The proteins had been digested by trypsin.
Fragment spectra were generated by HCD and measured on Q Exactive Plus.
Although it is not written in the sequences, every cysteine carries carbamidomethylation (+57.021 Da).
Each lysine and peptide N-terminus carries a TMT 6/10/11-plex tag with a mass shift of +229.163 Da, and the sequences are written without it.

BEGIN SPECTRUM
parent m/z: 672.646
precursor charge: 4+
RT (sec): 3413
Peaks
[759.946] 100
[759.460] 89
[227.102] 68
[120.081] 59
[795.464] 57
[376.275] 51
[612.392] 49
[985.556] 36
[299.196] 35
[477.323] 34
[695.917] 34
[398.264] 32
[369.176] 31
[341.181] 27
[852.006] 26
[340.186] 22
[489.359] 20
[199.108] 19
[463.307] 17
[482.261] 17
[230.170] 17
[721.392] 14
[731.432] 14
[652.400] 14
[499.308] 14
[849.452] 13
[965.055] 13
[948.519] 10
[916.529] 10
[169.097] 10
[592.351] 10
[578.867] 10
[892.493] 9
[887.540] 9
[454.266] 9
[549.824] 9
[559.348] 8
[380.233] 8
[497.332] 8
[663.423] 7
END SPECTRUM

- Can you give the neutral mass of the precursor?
  Neutral mass = 4 × (m/z − 1.00728) = 2686.555 Da.

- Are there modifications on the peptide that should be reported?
  No, there is none to report.

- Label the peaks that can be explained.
  120.081 = immonium F; 199.108 = int. PE-CO; 227.102 = int. PE; 230.170 = intact tag; 340.186 = int. PEL; 376.275 = y1; 398.264 = b2; 499.308 = b3; 578.867 = y8^2; 612.392 = b4; 652.400 = y9^2; 695.917 = y10^2; 731.432 = y11^2; 759.460 = b5; 759.946 = y12^2; 795.464 = y13^2; 852.006 = y14^2; 887.540 = y6; 892.493 = b15-NH3^2; 916.529 = y15^2; 965.055 = y16^2; 985.556 = b7

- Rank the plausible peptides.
  PATLFPELAGASFLRPEITAK (confident, 98%)

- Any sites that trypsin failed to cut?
  There are none.

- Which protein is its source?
  3-isopropylmalate dehydrogenase (leuB, A0A6P1ZGP7), residues 107 to 127.